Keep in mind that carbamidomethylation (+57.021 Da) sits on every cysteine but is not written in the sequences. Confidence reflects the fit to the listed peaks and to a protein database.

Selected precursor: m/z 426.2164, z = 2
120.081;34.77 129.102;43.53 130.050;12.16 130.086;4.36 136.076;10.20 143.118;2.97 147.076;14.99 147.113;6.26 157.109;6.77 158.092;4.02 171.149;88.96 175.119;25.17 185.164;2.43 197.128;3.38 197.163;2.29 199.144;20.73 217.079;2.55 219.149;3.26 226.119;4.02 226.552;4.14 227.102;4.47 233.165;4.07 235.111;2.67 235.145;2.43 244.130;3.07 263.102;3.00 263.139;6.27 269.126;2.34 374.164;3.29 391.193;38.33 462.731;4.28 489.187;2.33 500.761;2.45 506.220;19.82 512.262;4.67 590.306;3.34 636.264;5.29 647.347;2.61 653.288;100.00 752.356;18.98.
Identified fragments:
- y1+ +R, 175.119
- y3+ +SE, 391.193
- y4+ +D, 506.220
- y5+ +F, 653.288
- y6+ +V, 752.356
- b2+ +VV, 199.144
- y1-H2O+, 157.109
- y1-NH3+, 158.092
- y3-NH3+, 374.164
- y5-NH3+, 636.264
- a2+, 171.149
- int(SE), 217.079
- int(FD), 263.102
- imm(F), 120.081
Candidate: VVFDSER
ID confidence: 0.99
Also possible: none found
Mass error: -0.3 ppm
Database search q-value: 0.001
Species: Fervidobacterium pennivorans
Residues whose order the peaks leave open: S5-E6

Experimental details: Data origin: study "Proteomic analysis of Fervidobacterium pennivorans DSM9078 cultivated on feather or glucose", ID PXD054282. Sample species: Fervidobacterium pennivorans DSM 9078. Enzyme used for proteolysis: trypsin. The instrument was Orbitrap Exploris 480.